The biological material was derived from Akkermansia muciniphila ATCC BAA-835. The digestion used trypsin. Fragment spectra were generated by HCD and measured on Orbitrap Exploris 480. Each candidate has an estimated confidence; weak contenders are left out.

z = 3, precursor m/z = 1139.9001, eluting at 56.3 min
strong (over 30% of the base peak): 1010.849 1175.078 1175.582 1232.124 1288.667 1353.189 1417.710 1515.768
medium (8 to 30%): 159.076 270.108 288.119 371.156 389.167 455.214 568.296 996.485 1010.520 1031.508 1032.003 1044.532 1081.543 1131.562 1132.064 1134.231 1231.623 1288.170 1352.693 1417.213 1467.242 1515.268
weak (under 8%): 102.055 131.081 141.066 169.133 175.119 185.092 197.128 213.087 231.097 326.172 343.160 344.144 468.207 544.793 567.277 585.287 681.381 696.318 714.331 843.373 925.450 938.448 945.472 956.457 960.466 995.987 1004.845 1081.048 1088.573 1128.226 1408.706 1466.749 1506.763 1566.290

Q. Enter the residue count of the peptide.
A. 33 residues.

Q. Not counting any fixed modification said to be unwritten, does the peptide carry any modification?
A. Modifications to report: none.

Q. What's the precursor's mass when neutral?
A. The value is 3416.678 Da, the product of (m/z − 1.00728) and 3.

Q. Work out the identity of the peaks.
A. {"102.055": "Imm-E", "131.081": "a2", "141.066": "b2-H2O", "159.076": "b2", "175.119": "y1", "270.108": "b3-H2O", "288.119": "b3", "326.172": "PVE internal", "371.156": "b4-H2O", "389.167": "b4", "455.214": "PVEE internal", "468.207": "b5-H2O", "544.793": "y10++", "567.277": "b6-H2O", "568.296": "PVEEL internal", "585.287": "b6", "681.381": "PVEELI internal", "696.318": "b7-H2O", "714.331": "b7", "843.373": "b8", "938.448": "b9-H2O", "956.457": "b9", "960.466": "y18++", "995.987": "y19++", "996.485": "y19++ M+1", "1031.508": "y20++", "1032.003": "y20++ M+1", "1081.048": "y21++", "1081.543": "y21++ M+1", "1088.573": "y10", "1131.562": "y22++", "1132.064": "y22++ M+1", "1134.231": "precursor-NH3+++", "1175.078": "y23++", "1175.582": "y23++ M+1", "1231.623": "y24++", "1232.124": "y24++ M+1", "1288.170": "y25++", "1288.667": "y25++ M+1", "1352.693": "y26++", "1353.189": "y26++ M+1", "1408.706": "y27-NH3++", "1417.213": "y27++", "1417.710": "y27++ M+1", "1466.749": "y28++", "1506.763": "y29-NH3++", "1515.268": "y29++"}

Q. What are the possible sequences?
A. GTETPVEELISTVAAAMKEEGADITATENAGRR, probability 0.99

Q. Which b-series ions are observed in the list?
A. b2, b3, b4, b6, b7, b8 and b9.

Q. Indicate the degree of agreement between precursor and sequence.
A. Against the calculated m/z of 1139.8983, the error is +1.6 ppm.

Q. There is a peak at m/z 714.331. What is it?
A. The signal at m/z 714.331 corresponds to b7, namely the first 7 residues (GTETPVE), charge 1+.